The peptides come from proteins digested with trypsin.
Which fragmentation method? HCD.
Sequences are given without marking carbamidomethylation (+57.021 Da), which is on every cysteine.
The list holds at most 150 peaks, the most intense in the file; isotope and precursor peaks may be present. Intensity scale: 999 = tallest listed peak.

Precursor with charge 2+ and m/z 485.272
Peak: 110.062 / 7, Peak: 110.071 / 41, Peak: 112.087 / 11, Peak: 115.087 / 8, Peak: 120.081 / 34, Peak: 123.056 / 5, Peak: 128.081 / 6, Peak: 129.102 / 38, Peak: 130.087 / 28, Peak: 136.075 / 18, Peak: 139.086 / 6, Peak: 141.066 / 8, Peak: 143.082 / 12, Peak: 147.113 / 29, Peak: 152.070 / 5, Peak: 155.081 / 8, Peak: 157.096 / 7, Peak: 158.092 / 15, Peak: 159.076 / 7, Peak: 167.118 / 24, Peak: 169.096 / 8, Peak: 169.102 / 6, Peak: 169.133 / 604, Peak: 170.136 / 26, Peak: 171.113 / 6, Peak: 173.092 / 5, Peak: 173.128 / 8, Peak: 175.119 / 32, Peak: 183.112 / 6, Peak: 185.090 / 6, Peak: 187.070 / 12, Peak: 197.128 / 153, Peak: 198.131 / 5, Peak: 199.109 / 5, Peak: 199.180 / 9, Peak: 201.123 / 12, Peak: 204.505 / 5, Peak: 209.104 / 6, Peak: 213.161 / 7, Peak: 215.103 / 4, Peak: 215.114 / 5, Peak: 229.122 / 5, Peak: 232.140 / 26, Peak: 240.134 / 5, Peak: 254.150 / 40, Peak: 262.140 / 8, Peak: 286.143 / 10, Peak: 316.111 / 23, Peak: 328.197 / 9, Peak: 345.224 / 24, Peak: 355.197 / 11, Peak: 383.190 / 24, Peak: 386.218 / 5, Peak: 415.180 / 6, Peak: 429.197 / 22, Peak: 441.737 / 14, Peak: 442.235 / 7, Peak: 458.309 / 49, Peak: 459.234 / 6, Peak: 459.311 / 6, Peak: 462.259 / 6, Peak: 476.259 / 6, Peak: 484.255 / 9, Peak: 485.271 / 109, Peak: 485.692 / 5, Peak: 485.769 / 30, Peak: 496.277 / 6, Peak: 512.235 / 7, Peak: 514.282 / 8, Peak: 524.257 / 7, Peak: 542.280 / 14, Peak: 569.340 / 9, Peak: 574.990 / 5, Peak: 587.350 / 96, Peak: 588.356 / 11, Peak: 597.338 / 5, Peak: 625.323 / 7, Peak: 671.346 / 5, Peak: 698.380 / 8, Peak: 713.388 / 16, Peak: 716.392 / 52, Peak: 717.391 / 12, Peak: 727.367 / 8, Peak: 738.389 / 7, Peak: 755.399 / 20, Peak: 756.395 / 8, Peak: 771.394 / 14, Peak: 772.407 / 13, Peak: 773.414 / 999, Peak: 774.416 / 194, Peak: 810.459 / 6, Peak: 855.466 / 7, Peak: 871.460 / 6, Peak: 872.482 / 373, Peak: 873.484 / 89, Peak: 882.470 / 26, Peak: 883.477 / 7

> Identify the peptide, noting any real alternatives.
PVGEELLGR
Estimated probability: 99%

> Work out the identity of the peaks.
immonium R-NH3 112.09 | int. VG-CO 129.10 | int. VG 157.10 | y(1)-NH3 158.09 | int. GE-CO 159.08 | a(2) 169.13 | a(2) 13C 170.14 | int. LG 171.11 | y(1) 175.12 | int. GE 187.07 | b(2) 197.13 | b(2) 13C 198.13 | y(2)-NH3 215.11 | y(2) 232.14 | b(3) 254.15 | int. GEE 316.11 | y(3)-NH3 328.20 | y(3) 345.22 | a(4) 355.20 | b(4) 383.19 | int. VGEE 415.18 | int. GEEL 429.20 | y(4) 458.31 | y(4) 13C 459.31 | parent++ 485.27 | parent++ 13C 485.77 | b(5) 512.24 | y(5)-H2O 569.34 | y(5) 587.35 | y(5) 13C 588.36 | b(6) 625.32 | y(6)-H2O 698.38 | y(6) 716.39 | y(6) 13C 717.39 | y(7)-H2O 755.40 | y(7)-H2O 13C 756.40 | y(7) 773.41 | y(7) 13C 774.42 | y(8) 872.48 | y(8) 13C 873.48

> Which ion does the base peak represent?
The m/z 773.414 peak is y(7), meaning the last 7 residues (GEELLGR), charge 1+.

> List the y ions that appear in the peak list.
y1, y2, y3, y4, y5, y6, y7 and y8.

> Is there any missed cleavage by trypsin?
Zero missed sites.